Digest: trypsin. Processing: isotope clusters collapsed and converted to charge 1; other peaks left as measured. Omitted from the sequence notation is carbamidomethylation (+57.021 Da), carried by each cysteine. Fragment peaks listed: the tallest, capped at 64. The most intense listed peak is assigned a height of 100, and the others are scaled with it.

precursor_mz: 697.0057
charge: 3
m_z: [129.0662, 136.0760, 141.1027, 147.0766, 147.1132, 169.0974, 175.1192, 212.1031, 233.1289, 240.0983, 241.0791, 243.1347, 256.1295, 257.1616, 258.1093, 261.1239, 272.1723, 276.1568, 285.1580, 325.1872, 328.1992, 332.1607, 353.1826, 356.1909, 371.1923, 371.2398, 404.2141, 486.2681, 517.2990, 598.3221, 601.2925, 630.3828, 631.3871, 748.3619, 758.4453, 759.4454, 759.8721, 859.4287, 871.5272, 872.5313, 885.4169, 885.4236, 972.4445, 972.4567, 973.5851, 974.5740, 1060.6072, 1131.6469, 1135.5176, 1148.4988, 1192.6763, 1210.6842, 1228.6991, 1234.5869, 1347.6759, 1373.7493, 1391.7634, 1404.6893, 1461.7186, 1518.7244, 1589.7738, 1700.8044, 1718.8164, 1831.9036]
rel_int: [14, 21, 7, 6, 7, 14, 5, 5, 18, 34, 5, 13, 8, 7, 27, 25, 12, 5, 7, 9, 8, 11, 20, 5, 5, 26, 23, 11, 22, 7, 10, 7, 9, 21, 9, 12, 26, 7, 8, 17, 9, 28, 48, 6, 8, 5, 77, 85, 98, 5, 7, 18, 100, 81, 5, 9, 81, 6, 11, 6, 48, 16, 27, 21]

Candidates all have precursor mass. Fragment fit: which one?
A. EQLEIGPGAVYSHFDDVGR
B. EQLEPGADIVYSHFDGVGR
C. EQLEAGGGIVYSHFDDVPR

C fits best.

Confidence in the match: 0.99
Annotated peaks:
| m/z | ion |
|---|---|
| 129.0662 | int. AG |
| 136.0760 | immonium Y |
| 175.1192 | y1+ |
| 240.0983 | b2-H2O+ |
| 241.0791 | b2-NH3+ |
| 243.1347 | int. LE |
| 258.1093 | b2+ |
| 272.1723 | y2+ |
| 285.1580 | int. GGGI |
| 353.1826 | b3-H2O+ |
| 371.1923 | b3+ |
| 371.2398 | y3+ |
| 486.2681 | y4+ |
| 601.2925 | y5+ |
| 748.3619 | y6+ |
| 759.8721 | y14++ |
| 885.4236 | y7+ |
| 972.4567 | y8+ |
| 1135.5176 | y9+ |
| 1234.5869 | y10+ |
| 1347.6759 | y11+ |
| 1404.6893 | y12+ |
| 1461.7186 | y13+ |
| 1518.7244 | y14+ |
| 1589.7738 | y15+ |
| 1700.8044 | y16-H2O+ |
| 1718.8164 | y16+ |
| 1831.9036 | y17+ |